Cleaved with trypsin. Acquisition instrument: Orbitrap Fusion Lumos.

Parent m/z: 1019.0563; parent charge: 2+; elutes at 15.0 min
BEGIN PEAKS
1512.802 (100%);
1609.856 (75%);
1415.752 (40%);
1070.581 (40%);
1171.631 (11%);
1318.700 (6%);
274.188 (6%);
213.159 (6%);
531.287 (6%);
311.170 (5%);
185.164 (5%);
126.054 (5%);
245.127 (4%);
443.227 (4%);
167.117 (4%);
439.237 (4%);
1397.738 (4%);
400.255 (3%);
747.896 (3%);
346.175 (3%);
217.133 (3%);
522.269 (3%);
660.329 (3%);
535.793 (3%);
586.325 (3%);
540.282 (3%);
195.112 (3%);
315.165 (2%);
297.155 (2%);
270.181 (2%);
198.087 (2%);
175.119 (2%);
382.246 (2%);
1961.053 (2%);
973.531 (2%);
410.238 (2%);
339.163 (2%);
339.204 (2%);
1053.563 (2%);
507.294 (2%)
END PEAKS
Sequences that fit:
1. VLGSAPPPFTPSLLEQEVR (99%)
Mods: none; Calculated mass: 2036.0942 Da; Mass error: +1.9 ppm; Share of listed intensity explained: 91%; Backbone bonds with an ion: 13 of 18; Observed mass: 2036.098 Da
Ion assignments:
BEGIN PEAKS
1512.802 (100%) (y13);
1609.856 (75%) (y14);
1415.752 (40%) (y12);
1070.581 (40%) (y9);
1171.631 (11%) (y10);
1318.700 (6%) (y11);
274.188 (6%) (y2);
213.159 (6%) (b2);
531.287 (6%) (y4);
311.170 (5%) (none);
185.164 (5%) (a2);
126.054 (5%) (none);
245.127 (4%) (int. PF);
443.227 (4%) (int. PPFT);
167.117 (4%) (int. PP-CO);
439.237 (4%) (none);
1397.738 (4%) (y12-H2O);
400.255 (3%) (none);
747.896 (3%) (y13-H2O^2);
346.175 (3%) (int. PFT);
217.133 (3%) (int. PF-CO);
522.269 (3%) (none);
660.329 (3%) (y5);
535.793 (3%) (y9^2);
586.325 (3%) (y10^2);
540.282 (3%) (int. PPPFT);
195.112 (3%) (int. PP);
315.165 (2%) (none);
297.155 (2%) (none);
270.181 (2%) (b3);
198.087 (2%) (none);
175.119 (2%) (y1);
382.246 (2%) (none);
1961.053 (2%) (none);
973.531 (2%) (y8);
410.238 (2%) (b5-H2O);
339.163 (2%) (none);
339.204 (2%) (b4-H2O);
1053.563 (2%) (y9-NH3);
507.294 (2%) (b6-H2O)
END PEAKS